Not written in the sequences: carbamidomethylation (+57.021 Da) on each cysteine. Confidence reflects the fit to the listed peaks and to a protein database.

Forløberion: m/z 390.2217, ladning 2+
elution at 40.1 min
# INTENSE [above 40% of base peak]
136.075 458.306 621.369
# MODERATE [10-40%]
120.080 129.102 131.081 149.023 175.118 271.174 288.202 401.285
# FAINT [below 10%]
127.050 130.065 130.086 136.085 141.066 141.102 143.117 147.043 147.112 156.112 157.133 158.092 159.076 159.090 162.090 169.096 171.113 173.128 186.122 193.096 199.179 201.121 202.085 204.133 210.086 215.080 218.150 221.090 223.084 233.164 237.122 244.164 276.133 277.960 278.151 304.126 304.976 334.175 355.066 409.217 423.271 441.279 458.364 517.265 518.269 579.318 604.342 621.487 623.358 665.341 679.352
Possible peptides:
1. GTYGLLR, probability 99%
Error: -6.3 ppm
Explained intensity: 71%
Bond coverage: 5 of 6
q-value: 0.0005
Protein: DNA (cytosine-5)-methyltransferase 3A (Dnmt3a, O88508)
Protein's organism: Mus musculus
Measured neutral mass: 778.429 Da
Peak identities: 175.118: y1, 288.202: y2, 401.285: y3, 458.306: y4, 621.369: y5, 159.076: b2, 158.092: y1-NH3, 271.174: y2-NH3, 441.279: y4-NH3, 604.342: y5-NH3, 141.066: b2-H2O, 304.126: b3-H2O, 131.081: a2, 143.117: int. GL-CO, 171.113: int. GL, 193.096: int. YG-CO, 221.090: int. YG, 334.175: int. YGL, 136.075: Y immonium

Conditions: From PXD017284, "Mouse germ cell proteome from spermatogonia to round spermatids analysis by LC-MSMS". The sample was taken from Mus musculus. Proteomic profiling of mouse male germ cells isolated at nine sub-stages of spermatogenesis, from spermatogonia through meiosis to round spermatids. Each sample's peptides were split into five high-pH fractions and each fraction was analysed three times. Recorded for this sample: material: male germ cells; fraction: fraction 4. The sample was digested using trypsin. The measurements used Q Exactive HF as the mass spectrometer and HCD for fragmentation.